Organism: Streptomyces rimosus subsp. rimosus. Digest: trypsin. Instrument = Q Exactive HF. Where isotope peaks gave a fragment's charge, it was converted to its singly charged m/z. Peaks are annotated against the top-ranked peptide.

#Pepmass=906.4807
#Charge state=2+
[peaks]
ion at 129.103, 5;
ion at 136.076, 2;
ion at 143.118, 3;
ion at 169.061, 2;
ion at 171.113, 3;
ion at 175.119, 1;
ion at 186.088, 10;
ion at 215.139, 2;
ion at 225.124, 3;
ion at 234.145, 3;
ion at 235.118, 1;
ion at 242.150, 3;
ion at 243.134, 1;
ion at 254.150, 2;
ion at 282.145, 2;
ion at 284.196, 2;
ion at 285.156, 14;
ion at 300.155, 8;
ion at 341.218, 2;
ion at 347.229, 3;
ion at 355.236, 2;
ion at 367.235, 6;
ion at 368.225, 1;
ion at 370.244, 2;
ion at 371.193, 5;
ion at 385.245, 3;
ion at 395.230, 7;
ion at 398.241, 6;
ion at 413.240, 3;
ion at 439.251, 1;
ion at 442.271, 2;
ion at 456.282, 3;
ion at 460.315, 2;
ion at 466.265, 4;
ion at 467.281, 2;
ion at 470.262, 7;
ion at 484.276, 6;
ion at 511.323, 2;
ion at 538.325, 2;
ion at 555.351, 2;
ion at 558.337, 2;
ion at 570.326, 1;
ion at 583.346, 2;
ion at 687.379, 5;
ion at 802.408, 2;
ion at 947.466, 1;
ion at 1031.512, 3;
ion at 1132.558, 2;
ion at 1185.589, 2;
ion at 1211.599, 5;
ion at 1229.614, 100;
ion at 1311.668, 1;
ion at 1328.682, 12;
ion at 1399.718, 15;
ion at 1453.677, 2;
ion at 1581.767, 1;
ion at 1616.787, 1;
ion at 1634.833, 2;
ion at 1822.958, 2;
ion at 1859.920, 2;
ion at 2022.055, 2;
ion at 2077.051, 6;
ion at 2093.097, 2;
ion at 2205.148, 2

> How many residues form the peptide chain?
It contains 18 residues.

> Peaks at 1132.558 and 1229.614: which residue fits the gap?
The step is 97.056; proline (P) has residue mass 97.053 and matches it.

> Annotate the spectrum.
{"y1": 175.119, "y6": 558.337, "y7": 687.379, "y8": 802.408, "y10": 1031.512, "y11": 1132.558, "y12": 1229.614, "y13": 1328.682, "y14": 1399.718, "b2": 243.134, "b3": 300.155, "b4": 413.240, "b5": 484.276, "b6": 583.346, "y12-H2O": 1211.599, "b2-H2O": 225.124, "b3-H2O": 282.145, "b4-H2O": 395.230, "b5-H2O": 466.265, "a2": 215.139, "a4": 385.245, "a5": 456.282, "a6": 555.351, "LG-CO internal": 143.118, "LG internal": 171.113, "GIA internal": 242.150, "LGI internal": 284.196, "AAAA internal": 285.156, "GIAV internal": 341.218, "LGIA internal": 355.236, "EVAA internal": 371.193}

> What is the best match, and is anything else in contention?
1. ELGIAVPTTQDEVAAAAR (99%)

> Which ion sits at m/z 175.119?
That peak, m/z 175.119, is y1: the last residue (R), charge 1+.